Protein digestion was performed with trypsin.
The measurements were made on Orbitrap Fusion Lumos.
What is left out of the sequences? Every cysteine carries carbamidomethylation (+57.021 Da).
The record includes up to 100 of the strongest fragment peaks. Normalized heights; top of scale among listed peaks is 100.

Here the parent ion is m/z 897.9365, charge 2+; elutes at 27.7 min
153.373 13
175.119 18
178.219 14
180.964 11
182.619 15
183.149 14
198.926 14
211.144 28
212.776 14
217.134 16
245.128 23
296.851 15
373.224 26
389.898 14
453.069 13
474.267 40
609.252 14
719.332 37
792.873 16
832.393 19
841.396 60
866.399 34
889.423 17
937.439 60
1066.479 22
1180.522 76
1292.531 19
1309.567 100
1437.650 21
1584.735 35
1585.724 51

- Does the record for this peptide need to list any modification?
  None.

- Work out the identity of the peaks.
  y1+ 175.12, a2+ 183.15, b2+ 211.14, int PF-CO 217.13, int PF 245.13, int PFK 373.22, y4+ 474.27, y12++ 719.33, y13++ 792.87, y14-H2O++ 832.39, y14++ 841.40, y7+ 866.40, precursor-NH3++ 889.42, y8+ 937.44, y9+ 1066.48, y10+ 1180.52, y11-NH3+ 1292.53, y11+ 1309.57, y12+ 1437.65, y13+ 1584.74

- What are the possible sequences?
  {"IPFKENEANYDEGLR": "near certain, 99%"}

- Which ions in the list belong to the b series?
  b2.